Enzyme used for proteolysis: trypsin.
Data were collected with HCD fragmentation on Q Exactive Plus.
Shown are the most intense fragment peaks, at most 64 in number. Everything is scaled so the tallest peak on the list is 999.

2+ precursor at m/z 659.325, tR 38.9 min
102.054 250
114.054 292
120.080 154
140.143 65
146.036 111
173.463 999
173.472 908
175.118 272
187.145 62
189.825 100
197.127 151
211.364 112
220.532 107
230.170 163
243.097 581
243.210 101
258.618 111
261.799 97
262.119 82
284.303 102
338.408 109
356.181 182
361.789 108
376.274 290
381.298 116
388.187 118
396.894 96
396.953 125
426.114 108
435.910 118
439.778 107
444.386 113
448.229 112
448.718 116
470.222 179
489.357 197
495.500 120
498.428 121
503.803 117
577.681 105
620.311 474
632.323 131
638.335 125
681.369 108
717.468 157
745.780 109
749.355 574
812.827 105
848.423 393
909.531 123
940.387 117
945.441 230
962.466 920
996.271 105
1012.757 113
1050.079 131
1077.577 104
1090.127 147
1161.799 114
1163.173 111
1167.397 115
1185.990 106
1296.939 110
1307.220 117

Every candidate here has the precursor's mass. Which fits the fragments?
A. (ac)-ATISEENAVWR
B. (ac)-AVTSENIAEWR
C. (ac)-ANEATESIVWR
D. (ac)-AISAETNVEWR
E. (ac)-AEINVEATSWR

E.

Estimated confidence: high
Marked peaks: 102.054 = imm(E), 114.054 = b1, 175.118 = y1, 243.097 = b2, 356.181 = b3, 448.229 = y3, 470.222 = b4, 620.311 = y5, 749.355 = y6, 848.423 = y7, 945.441 = y8-17, 962.466 = y8